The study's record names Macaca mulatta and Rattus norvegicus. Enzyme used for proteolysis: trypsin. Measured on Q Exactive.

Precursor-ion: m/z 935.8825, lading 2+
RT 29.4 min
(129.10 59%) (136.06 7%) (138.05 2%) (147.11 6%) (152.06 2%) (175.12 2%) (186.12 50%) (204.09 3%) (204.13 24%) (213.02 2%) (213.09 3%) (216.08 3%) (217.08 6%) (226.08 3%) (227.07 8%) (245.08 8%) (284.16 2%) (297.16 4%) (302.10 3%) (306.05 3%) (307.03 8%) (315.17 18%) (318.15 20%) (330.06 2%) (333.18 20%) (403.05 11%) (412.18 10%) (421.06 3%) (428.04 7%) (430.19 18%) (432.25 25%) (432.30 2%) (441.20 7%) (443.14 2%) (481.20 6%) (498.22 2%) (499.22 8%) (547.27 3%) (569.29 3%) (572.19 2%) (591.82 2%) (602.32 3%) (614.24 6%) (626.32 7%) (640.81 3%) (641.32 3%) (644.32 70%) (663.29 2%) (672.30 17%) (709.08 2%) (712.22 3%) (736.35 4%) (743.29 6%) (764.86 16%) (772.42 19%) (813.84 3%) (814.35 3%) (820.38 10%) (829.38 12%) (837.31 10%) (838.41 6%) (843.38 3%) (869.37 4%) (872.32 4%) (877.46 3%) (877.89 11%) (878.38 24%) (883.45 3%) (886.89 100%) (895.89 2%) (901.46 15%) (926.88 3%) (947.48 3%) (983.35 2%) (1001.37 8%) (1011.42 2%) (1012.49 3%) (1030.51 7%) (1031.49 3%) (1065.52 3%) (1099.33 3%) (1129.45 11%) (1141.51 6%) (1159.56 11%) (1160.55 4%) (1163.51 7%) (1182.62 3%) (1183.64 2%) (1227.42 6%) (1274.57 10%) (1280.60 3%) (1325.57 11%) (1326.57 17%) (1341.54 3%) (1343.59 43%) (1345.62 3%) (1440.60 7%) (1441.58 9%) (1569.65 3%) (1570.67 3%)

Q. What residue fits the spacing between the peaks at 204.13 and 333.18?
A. Gap of 129.05 observed, consistent with residue mass 129.04 for glutamate (E).

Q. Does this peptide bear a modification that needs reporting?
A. Yes. Modification list: phosphorylation on S5.

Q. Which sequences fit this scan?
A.
  DEGKS[+79.9663]DEEEKPDVEGK (very strong, 99%)

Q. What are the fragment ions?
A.
147.11 → y1 +K
204.13 → y2 +G
333.18 → y3 +E
432.25 → y4 +V
547.27 → y5 +D
644.32 → y6 +P
772.42 → y7 +K
901.46 → y8 +E
1030.51 → y9 +E
1159.56 → y10 +E
1274.57 → y11 +D
1441.58 → y12 +S[+79.9663]
1569.65 → y13 +K
813.84 → y14++ +G
878.38 → y15++ +E
245.08 → b2 +DE
302.10 → b3 +G
430.19 → b4 +K
712.22 → b6 +S[+79.9663]D
1099.33 → b9 +EEE
1227.42 → b10 +K
129.10 → y1-H2O
186.12 → y2-H2O
315.17 → y3-H2O
626.32 → y6-H2O
883.45 → y8-H2O
1012.49 → y9-H2O
1343.59 → y12-H3PO4
672.30 → y12-H3PO4++
736.35 → y13-H3PO4++
764.86 → y14-H3PO4++
829.38 → y15-H3PO4++
869.37 → y15-H2O++
227.07 → b2-H2O
412.18 → b4-H2O
499.22 → b5-H3PO4
614.24 → b6-H3PO4
743.29 → b7-H3PO4
872.32 → b8-H3PO4
1001.37 → b9-H3PO4
1129.45 → b10-H3PO4
1341.54 → b12-H3PO4
1440.60 → b13-H3PO4
217.08 → a2
886.89 → prec-H3PO4++
926.88 → prec-H2O++
213.09 → internal PD
441.20 → internal PDVE

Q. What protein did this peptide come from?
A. Transcription elongation factor A protein-like 3 (TCEAL3, H9FQJ4, Macaca mulatta), residues 26 to 41 (not unique: other genes encoding it, 2).

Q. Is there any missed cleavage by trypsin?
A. Yes, 1: after K4.

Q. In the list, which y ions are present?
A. y1, y2, y3, y4, y5, y6, y7, y8, y9, y10, y11, y12, y13, y14 and y15.

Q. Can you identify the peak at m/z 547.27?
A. m/z 547.27 is assigned as y5, that is, the last 5 residues (DVEGK), charge 1+.